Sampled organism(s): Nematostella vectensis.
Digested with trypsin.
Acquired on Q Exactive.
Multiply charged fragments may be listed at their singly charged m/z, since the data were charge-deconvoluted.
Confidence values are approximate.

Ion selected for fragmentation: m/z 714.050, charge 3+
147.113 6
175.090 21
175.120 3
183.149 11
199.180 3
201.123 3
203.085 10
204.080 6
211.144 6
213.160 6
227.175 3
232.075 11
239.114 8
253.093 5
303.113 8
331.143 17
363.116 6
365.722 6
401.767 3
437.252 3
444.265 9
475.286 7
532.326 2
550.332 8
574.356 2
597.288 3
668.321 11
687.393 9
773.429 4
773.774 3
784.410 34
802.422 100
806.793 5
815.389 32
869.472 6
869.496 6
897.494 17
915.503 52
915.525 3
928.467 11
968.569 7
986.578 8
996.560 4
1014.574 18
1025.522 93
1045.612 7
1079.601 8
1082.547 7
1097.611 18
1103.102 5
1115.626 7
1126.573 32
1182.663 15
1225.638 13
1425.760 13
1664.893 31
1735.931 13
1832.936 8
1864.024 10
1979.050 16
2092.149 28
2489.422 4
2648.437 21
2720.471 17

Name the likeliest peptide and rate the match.
HTVVLHDLVTPIFAC[+57.0215]YVR
Probability correct: 0.99
Other contenders: none close

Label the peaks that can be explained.
- y1+, 175.120
- y4+, 597.288
- y5+, 668.321
- y6+, 815.389
- y7+, 928.467
- y8+, 1025.522
- y9+, 1126.573
- y10+, 1225.638
- b2+, 239.114
- b4+, 437.252
- b5+, 550.332
- b6+, 687.393
- b7+, 802.422
- b8+, 915.503
- b9+, 1014.574
- b10+, 1115.626
- b5-H2O+, 532.326
- b7-H2O+, 784.410
- b8-H2O+, 897.494
- b9-H2O+, 996.560
- b10-H2O+, 1097.611
- a9+, 986.578
- int PI-CO, 183.149
- int TV, 201.123
- int AC[+57.0215]-CO, 204.080
- int PI, 211.144
- int VL, 213.160
- int AC[+57.0215], 232.075
- int HD, 253.093

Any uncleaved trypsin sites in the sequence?
Missed cleavages: none.

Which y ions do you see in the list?
y1, y4, y5, y6, y7, y8, y9 and y10.